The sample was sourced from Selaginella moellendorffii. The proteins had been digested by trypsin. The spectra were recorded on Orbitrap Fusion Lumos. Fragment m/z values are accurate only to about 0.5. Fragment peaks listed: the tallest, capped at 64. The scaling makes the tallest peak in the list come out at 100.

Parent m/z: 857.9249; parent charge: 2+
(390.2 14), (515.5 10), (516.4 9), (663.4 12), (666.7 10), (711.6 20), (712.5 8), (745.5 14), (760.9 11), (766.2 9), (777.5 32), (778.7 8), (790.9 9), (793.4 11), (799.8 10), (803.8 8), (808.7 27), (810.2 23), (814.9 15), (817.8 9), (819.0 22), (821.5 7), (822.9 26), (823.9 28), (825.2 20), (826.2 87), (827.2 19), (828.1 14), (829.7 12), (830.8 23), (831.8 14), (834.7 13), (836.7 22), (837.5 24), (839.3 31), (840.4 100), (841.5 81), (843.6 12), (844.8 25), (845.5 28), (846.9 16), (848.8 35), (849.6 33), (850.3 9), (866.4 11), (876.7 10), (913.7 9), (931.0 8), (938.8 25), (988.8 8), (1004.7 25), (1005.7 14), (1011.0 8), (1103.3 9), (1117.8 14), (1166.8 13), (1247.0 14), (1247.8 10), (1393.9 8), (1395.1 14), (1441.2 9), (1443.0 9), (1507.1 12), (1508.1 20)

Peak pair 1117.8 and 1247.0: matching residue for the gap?
Between the peaks lies a gap of 129.2, matching glutamate (E), for which the residue mass is 129.0.

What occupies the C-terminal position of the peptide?
K, lysine.

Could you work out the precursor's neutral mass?
Multiplying (m/z − 1.00728) by 2 gives a neutral mass of 1713.835 Da.

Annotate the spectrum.
663.4 = y7+; 777.5 = y8+ +N; 876.7 = y9+ +V; 1004.7 = y10+ +Q; 1117.8 = y11+ +I; 1247.0 = y12+ +E; 1393.9 = y13+ +M[+15.9949]; 1507.1 = y14+ +L; 822.9 = y15++ +H; 711.6 = b6+; 839.3 = b7+ +Q; 938.8 = b8+ +V; 1166.8 = b11+ +NGG; 821.5 = b7-H2O+; 848.8 = p-H2O++; 712.5 = b6+ isotope; 778.7 = y8+ isotope; 1005.7 = y10+ isotope; 1247.8 = y12+ isotope

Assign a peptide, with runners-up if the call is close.
AHLM[+15.9949]EIQVNGGTTAEK 0.99

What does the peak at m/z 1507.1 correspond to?
m/z 1507.1 corresponds to y14+, i.e. the last 14 residues (LMEIQVNGGTTAEK), charge 1+.